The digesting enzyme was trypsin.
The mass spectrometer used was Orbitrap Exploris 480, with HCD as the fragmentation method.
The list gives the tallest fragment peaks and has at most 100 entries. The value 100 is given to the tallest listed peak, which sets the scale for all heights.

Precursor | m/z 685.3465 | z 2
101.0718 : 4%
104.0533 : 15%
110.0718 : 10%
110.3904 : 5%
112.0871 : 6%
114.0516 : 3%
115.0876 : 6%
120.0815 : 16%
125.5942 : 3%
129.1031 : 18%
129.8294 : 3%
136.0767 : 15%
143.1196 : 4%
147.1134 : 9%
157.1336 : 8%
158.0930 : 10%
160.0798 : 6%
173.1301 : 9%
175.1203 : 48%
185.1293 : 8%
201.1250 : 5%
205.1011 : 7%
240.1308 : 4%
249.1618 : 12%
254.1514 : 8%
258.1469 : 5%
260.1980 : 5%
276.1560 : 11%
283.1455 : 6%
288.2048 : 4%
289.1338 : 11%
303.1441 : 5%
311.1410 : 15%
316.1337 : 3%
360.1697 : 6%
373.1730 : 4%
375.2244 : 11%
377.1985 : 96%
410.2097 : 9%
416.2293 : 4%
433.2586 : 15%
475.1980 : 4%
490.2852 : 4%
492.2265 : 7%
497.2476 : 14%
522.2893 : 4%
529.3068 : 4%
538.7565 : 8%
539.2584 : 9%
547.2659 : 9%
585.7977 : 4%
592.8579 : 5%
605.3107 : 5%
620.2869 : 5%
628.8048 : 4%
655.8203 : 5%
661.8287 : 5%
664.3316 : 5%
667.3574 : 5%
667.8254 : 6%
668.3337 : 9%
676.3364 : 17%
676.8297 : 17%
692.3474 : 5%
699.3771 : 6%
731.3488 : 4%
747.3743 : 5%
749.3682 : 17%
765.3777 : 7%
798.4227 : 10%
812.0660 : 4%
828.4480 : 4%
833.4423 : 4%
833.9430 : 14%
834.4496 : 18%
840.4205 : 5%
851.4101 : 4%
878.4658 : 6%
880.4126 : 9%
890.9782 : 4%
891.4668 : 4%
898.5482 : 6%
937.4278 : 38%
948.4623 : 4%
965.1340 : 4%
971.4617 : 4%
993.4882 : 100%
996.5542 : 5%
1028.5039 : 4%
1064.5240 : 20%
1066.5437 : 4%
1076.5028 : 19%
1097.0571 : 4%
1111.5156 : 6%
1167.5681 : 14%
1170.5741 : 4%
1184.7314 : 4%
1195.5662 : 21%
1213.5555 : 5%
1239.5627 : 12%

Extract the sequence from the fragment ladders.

The precursor appears at m/z 685.3465 with charge 2+; its neutral mass is 1368.678 Da.

y series, C-terminal end first, starting from the mass of water plus a proton (19.018):
y1 175.1203: +156.1025 = R
y3 377.1985: +202.0782 = a gap that may be A + M, or C + V, or D + S, or T + T (this step gives no order)
y4 492.2265: +115.0280 = D
y5 605.3107: +113.0842 = L/I
y6 692.3474: +87.0367 = S
y7 749.3682: +57.0208 = G
y8 880.4126: +131.0444 = M
y9 937.4278: +57.0152 = G
From the final y ion to the full peptide (MH+): 432.26 = a stretch that the mass alone does not identify

b ladder (N-terminus first), start = proton (1.007):
b? 433.2586: +432.2513 = a stretch that the mass alone does not identify
b? 490.2852: +57.0266 = G
b? 765.3777: +275.0925 = a gap that may be M(+15.99) + Q (this step gives no order)
b? 878.4658: +113.0881 = L/I
b? 993.4882: +115.0224 = D
b? 1064.5240: +71.0358 = A
b? 1195.5662: +131.0422 = M
From the last b ion to the whole peptide (MH+ - H2O): 156.11 = R

Sequence with mass gaps: [432.2513 Da]GMGSLDAMR. Leu and Ile weigh the same, so both are written L.

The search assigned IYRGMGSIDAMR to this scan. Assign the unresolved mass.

432.2513 = IYR (calculated 432.249)
Whole peptide: calculated 1368.664 Da, measured 1368.678.

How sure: 0.99
Labelled peaks: Imm-M (104.0533), Imm-R-NH3 (112.0871), Imm-Y (136.0767), y1-NH3 (158.0930), int(SI-CO) (173.1301), y1 (175.1203), int(SI) (201.1250), a2 (249.1618), int(GSI) (258.1469), y2-NH3 (289.1338), y3-NH3 (360.1697), int(GSID) (373.1730), y3 (377.1985), b3-NH3 (416.2293), b3 (433.2586), y4-NH3 (475.1980), b4 (490.2852), y4 (492.2265), b9(2+) (497.2476), y10-NH3(2+) (538.7565), y10-NH3(2+) 13C (539.2584), y10(2+) (547.2659), y5 (605.3107), y11-NH3(2+) (620.2869), y11(2+) (628.8048), p-H2O(2+) (676.3364), p-NH3(2+) (676.8297), y6 (692.3474), y7-H2O (731.3488), y7 (749.3682), b7 (765.3777), b8 (878.4658), y8 (880.4126), y9 (937.4278), b9 (993.4882), b10 (1064.5240), y10-NH3 (1076.5028), a11 (1167.5681), b11 (1195.5662), y11-NH3 (1239.5627)